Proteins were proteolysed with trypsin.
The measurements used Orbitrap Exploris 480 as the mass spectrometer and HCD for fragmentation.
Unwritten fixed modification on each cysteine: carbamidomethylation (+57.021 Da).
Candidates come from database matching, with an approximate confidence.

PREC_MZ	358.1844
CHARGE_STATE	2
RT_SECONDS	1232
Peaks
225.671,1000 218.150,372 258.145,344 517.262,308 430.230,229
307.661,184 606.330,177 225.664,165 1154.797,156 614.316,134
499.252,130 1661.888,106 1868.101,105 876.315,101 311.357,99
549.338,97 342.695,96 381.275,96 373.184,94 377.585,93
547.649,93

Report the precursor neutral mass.
714.354 Da = 2 × (m/z − 1.00728).

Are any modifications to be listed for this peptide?
No, none.

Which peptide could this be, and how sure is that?
TPSPDAK (high)

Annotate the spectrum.
- y2, 218.150
- a3, 258.145
- y6(2+), 307.661
- y4, 430.230
- y5-H2O, 499.252
- y5, 517.262
- y6, 614.316